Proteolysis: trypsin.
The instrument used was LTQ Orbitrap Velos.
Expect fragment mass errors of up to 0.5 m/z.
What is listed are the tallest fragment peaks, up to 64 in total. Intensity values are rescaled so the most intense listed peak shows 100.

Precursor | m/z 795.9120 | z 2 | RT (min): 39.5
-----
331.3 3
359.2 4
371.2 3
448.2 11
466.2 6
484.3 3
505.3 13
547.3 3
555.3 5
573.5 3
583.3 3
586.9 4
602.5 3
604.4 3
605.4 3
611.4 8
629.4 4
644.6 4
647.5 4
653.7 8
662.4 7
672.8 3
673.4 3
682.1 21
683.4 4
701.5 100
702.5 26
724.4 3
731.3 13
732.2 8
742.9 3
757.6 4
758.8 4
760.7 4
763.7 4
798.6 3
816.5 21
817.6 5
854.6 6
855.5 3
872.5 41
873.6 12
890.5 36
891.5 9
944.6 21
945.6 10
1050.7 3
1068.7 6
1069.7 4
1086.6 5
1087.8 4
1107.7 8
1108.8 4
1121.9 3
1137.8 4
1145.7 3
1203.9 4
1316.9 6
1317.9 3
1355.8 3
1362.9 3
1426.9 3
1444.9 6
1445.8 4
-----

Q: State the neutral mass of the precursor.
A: The expression (m/z − 1.00728) × 2 evaluates to 1589.809 Da.

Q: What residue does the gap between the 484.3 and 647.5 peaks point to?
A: The interval measures 163.2 and matches tyrosine (Y), residue mass 163.1.

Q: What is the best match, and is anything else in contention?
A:
1. EVGPTYKDPVC(pam)LAK [probable, 90%]

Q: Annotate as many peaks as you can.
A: 331.3 y3 | 466.2 b5-H2O | 484.3 b5 | 505.3 y4 | 604.4 y5 | 629.4 b6-H2O | 647.5 b6 | 682.1 y12^2 | 683.4 y6-H2O | 701.5 y6 | 702.5 y6 M+1 | 731.3 y13^2 | 757.6 b7-H2O | 798.6 y7-H2O | 816.5 y7 | 817.6 y7 M+1 | 872.5 b8-H2O | 873.6 b8-H2O M+1 | 890.5 b8 | 891.5 b8 M+1 | 944.6 y8 | 945.6 y8 M+1 | 1068.7 b10-H2O | 1086.6 b10 | 1087.8 b10 M+1 | 1107.7 y9 | 1108.8 y9 M+1 | 1355.8 b12-H2O | 1362.9 y12 | 1426.9 b13-H2O

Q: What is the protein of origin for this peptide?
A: Ceruloplasmin (CP, Q9XT27), residues 520 to 533 (not unique: other genes encoding it, 1).

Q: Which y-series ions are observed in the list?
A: y3, y4, y5, y6, y7, y8, y9, y12 and y13.